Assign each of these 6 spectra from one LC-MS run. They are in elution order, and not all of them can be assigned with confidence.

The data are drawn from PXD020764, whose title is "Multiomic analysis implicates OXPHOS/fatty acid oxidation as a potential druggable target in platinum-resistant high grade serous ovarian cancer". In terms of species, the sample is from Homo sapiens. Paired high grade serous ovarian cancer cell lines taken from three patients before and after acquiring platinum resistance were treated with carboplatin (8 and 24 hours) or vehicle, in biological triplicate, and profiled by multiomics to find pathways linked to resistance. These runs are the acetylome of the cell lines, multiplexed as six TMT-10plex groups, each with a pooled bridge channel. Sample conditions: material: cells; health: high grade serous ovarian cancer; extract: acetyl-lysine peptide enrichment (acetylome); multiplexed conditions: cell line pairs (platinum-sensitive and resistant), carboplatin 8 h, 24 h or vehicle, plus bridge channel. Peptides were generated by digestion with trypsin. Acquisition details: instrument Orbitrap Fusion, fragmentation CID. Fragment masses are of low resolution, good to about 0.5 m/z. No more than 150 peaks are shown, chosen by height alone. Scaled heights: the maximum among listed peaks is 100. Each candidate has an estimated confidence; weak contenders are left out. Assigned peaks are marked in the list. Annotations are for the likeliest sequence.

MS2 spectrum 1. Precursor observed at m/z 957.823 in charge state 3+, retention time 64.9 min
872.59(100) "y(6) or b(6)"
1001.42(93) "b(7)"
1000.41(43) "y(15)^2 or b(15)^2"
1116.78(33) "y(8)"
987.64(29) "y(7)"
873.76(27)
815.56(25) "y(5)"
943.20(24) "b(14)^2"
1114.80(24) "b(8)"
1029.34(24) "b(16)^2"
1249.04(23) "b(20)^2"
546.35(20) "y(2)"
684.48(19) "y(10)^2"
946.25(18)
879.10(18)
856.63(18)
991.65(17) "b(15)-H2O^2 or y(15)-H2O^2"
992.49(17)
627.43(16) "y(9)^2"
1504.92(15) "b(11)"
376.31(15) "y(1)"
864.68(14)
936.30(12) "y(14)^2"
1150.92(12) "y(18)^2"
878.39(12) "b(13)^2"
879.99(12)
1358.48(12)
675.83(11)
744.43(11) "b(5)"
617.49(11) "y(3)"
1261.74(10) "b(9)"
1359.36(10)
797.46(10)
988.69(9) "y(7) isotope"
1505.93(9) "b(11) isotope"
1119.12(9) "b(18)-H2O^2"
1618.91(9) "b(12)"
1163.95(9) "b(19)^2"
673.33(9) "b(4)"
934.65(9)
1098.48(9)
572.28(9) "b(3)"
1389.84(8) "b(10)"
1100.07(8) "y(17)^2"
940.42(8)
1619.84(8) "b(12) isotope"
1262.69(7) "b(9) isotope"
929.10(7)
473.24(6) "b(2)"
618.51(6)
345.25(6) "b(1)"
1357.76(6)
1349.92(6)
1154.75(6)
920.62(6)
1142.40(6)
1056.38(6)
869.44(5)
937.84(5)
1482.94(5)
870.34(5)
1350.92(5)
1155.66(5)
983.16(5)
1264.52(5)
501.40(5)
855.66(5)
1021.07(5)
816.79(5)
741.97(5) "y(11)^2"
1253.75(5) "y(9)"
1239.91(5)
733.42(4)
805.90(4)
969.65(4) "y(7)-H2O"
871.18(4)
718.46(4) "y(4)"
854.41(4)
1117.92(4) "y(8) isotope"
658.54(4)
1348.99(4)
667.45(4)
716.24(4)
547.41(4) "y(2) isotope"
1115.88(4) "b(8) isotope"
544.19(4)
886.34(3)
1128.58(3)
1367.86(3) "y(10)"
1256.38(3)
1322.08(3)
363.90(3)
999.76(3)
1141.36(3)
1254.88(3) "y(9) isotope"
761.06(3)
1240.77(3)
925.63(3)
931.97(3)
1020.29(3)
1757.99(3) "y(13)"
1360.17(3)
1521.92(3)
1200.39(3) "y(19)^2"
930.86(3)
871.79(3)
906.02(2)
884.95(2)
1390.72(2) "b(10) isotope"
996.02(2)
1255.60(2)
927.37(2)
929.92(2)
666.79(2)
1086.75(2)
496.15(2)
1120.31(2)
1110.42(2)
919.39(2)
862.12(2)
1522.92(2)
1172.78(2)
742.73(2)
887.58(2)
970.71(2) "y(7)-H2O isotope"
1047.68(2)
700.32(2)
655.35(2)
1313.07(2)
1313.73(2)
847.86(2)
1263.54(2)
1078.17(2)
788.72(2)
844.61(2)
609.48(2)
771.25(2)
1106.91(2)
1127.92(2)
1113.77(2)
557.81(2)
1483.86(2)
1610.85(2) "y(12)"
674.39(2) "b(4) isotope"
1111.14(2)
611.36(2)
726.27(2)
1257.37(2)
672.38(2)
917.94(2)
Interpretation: [TMT6plex]-DQVTAQEIFQDNHEDGPTAK[Acetyl]K[TMT6plex]
Assignment confidence: 99%
Other candidates: none
Molecular formula: C118[13C]8H197N31[15N]2O43 | Intensity explained: 61% | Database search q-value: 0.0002 | Source protein: X-ray repair cross-complementing protein 5 (XRCC5, P13010) | Species: Homo sapiens | Observed mass: 2870.447 Da | Residues whose order the peaks leave open: Q6-E7, D15-G16

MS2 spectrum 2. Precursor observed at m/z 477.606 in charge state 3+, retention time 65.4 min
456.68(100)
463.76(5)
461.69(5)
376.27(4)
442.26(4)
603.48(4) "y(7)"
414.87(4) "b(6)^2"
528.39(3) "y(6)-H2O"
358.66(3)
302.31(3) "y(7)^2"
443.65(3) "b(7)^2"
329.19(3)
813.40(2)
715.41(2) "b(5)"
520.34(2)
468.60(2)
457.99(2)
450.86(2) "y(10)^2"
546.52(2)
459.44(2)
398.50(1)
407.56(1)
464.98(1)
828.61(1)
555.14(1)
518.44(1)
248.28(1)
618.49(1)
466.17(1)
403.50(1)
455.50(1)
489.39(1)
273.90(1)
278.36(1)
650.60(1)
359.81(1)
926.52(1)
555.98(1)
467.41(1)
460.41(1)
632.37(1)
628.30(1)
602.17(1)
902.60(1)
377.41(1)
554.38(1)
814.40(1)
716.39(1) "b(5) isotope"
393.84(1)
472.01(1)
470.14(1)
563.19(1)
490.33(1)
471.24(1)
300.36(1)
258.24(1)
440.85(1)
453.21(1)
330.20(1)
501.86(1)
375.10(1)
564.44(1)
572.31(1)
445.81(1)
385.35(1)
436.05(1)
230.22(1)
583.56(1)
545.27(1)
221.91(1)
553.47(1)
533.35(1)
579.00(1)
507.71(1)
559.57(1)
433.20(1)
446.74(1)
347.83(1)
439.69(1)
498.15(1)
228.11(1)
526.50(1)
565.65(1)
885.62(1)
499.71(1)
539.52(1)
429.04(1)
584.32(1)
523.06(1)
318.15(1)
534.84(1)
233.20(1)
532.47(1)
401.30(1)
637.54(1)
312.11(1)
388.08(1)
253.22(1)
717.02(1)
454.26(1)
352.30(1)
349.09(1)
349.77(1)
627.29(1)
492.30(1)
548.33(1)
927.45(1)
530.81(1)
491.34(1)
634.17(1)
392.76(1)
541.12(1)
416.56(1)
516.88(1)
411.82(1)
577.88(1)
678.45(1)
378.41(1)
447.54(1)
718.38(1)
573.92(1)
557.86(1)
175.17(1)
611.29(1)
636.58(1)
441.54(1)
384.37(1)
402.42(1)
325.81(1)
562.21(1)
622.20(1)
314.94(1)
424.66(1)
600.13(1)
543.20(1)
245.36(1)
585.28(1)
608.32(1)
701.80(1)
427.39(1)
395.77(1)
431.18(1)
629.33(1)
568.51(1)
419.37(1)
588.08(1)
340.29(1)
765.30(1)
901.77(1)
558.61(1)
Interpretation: [TMT6plex]-MVAALLGGGGEAR
Assignment confidence: 75%
Other candidates: none
Observed mass: 1429.796 Da

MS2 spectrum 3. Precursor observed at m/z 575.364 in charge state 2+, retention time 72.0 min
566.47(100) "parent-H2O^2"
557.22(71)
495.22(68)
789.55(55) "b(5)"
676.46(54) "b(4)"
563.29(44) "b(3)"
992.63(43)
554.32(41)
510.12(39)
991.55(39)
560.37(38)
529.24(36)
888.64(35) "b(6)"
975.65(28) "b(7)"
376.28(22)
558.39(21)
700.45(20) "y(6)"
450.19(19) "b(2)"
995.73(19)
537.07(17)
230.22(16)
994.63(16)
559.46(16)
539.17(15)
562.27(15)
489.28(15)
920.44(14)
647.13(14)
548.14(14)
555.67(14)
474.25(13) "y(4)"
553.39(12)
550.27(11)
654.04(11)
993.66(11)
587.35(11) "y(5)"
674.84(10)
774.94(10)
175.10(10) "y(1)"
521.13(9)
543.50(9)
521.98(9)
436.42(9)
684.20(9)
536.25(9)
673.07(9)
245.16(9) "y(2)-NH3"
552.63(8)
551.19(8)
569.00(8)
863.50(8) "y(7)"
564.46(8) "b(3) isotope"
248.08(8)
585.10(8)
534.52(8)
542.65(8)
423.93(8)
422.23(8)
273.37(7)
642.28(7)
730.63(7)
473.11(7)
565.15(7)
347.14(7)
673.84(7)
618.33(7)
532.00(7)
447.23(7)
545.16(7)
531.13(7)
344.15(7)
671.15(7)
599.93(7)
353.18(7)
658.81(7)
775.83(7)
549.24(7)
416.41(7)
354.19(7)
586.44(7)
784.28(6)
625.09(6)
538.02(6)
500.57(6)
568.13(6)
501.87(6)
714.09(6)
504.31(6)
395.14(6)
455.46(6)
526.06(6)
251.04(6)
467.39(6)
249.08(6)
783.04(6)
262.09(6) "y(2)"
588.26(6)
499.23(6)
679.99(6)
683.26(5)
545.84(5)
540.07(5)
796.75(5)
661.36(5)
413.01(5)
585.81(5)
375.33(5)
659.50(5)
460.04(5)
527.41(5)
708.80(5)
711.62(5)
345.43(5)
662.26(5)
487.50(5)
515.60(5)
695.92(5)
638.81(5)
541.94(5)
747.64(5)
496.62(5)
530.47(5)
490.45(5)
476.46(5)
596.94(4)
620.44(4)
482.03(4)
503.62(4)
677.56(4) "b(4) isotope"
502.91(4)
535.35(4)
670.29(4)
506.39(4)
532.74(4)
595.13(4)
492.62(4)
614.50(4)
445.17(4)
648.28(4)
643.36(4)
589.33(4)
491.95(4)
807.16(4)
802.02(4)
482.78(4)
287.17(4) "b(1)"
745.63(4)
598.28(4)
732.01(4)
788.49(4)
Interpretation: [TMT6plex]-GYLIIVSR
Assignment confidence: 99%
Other candidates: none
Molecular formula: C51[13C]4H93N12[15N]O13 | Intensity explained: 25% | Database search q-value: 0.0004 | Source protein: Vacuolar protein sorting-associated protein 11 homolog (VPS11, Q9H270) | Species: Homo sapiens | Observed mass: 1148.713 Da | Residues whose order the peaks leave open: none

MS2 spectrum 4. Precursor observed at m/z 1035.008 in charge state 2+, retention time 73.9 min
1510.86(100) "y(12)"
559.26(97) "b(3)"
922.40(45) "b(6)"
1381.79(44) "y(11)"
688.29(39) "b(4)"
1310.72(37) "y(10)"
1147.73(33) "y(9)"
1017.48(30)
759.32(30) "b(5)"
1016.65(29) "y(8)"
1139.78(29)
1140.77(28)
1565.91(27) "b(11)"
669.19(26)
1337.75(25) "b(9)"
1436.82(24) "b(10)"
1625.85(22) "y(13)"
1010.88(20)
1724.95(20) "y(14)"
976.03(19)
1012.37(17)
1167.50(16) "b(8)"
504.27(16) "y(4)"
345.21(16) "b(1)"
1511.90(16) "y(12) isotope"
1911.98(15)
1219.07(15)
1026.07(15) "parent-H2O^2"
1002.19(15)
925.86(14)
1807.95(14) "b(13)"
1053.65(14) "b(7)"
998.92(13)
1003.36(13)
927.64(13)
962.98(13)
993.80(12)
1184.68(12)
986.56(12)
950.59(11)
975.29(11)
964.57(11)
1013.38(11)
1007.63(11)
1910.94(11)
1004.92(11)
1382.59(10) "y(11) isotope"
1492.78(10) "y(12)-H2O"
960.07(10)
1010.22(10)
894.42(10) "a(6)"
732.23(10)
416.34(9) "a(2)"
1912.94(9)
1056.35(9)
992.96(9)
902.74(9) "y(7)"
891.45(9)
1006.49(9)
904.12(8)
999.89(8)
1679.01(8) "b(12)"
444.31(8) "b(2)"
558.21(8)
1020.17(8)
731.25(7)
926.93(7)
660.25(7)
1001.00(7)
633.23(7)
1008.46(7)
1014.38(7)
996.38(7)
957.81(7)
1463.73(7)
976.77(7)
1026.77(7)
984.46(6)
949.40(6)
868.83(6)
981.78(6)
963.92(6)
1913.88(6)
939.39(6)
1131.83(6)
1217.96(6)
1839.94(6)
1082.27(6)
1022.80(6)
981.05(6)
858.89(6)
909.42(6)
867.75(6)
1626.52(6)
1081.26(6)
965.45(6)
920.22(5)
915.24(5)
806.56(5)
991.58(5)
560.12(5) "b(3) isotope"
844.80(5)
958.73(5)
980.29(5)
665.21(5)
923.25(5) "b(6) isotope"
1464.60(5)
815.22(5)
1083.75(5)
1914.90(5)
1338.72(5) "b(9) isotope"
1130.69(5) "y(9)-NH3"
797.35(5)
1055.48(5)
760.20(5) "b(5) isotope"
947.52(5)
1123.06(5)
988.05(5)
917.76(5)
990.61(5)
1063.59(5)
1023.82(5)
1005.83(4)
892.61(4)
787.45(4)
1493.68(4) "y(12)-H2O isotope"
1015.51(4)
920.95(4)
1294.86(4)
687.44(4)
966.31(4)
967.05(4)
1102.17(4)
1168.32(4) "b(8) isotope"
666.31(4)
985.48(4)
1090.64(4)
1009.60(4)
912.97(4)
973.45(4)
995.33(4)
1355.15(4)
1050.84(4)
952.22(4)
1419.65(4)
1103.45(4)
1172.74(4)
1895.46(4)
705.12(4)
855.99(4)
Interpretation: [TMT6plex]-DVDEAYMNK[Acetyl]VELESR
Assignment confidence: 99%
Other candidates: none
Molecular formula: C85[13C]4H142N21[15N]O32S | Intensity explained: 46% | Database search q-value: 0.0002 | Source protein: Keratin, type II cytoskeletal 8 (KRT8, P05787) | Species: Homo sapiens | Observed mass: 2068.001 Da | Residues whose order the peaks leave open: S14-R15

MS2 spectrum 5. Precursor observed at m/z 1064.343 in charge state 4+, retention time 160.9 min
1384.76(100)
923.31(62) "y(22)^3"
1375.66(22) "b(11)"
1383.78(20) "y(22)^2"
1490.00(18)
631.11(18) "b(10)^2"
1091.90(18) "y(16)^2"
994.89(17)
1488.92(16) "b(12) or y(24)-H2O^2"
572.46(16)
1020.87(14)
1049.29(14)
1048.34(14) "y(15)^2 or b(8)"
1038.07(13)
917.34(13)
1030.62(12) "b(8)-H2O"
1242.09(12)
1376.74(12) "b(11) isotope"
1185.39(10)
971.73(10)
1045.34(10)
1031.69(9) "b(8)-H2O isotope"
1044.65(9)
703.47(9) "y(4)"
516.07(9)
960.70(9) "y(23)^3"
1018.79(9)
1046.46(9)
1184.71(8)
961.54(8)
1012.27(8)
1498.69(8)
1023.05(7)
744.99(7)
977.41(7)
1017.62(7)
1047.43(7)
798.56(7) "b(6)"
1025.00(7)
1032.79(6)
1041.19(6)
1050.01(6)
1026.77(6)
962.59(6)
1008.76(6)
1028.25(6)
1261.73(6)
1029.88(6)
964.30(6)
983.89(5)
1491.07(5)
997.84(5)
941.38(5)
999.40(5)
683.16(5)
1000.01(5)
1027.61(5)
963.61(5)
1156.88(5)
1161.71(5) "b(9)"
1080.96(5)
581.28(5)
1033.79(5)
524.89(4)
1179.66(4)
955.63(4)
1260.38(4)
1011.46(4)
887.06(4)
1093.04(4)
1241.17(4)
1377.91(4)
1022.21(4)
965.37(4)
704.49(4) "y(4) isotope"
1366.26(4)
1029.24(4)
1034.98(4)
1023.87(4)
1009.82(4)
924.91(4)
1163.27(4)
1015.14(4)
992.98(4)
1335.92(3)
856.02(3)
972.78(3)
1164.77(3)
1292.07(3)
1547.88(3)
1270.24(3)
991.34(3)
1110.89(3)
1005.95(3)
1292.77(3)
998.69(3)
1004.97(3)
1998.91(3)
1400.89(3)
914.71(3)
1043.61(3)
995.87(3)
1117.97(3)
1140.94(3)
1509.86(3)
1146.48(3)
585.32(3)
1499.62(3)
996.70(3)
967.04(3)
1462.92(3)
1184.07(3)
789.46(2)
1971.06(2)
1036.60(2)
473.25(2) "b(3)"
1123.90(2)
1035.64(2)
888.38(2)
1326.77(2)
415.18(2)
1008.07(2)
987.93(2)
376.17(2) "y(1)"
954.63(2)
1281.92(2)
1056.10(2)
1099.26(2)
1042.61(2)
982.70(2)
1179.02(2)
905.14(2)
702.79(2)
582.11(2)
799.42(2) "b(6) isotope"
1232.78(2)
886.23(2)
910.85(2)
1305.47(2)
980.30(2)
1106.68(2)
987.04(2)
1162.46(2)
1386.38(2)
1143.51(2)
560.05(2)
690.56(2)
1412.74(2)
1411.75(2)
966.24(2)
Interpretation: [TMT6plex]-VGSPLDYSLVDLPSTNGQSPGK[Acetyl]AIENLIGK[TMT6plex]PTEK[TMT6plex]
Assignment confidence: 90%
Other candidates: none
Molecular formula: C181[13C]12H316N43[15N]3O60 | Intensity explained: 25% | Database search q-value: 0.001 | Source protein: Remodeling and spacing factor 1 (RSF1, Q96T23) | Species: Homo sapiens | Observed mass: 4253.343 Da | Residues whose order the peaks leave open: V1-S3, P4-D6, Y7-L9, P13-Q18, S19-K30, P31-E33

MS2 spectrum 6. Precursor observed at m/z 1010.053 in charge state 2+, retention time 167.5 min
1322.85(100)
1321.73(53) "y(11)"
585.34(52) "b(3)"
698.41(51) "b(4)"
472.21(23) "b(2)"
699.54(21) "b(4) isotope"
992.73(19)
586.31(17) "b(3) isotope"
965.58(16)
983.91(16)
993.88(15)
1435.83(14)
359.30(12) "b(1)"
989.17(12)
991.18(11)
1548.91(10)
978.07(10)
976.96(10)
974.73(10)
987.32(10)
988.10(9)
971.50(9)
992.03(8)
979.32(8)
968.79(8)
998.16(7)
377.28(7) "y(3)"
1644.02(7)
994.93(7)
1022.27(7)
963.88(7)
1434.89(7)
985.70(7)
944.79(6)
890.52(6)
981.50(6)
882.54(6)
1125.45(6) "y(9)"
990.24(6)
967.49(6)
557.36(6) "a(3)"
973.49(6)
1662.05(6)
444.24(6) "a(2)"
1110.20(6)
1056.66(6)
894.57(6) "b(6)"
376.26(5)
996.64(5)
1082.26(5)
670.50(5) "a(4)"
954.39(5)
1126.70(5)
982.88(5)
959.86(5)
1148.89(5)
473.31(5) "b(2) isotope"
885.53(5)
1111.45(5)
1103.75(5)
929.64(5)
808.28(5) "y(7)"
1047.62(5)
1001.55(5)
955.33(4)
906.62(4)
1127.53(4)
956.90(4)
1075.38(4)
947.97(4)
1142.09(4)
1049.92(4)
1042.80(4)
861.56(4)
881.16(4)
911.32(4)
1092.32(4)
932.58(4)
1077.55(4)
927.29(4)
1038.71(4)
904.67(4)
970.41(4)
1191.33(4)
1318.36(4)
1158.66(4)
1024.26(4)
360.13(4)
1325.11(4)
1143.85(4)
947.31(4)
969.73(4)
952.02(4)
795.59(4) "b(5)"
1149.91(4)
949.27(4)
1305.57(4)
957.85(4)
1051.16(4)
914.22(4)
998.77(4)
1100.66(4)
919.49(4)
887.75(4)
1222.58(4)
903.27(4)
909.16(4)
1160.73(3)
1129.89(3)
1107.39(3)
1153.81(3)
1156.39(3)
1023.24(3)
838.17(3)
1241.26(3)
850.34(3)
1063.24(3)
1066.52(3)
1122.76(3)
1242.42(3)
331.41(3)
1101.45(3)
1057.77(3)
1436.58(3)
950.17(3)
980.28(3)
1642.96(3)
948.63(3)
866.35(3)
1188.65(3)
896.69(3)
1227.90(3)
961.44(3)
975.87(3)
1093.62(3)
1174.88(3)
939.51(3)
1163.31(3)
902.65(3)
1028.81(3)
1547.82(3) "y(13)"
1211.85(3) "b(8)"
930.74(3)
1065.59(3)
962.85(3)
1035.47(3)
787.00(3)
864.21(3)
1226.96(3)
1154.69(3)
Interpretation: [TMT6plex]-EILIPVFK[Acetyl]NMADAMR
Assignment confidence: 99%
Other candidates: none
Molecular formula: C88[13C]4H152N21[15N]O24S2 | Intensity explained: 27% | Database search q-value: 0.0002 | Source protein: ATP-citrate synthase (ACLY, P53396) | Species: Homo sapiens | Observed mass: 2018.091 Da | Residues whose order the peaks leave open: F7-K8, N9-D12, A13-R15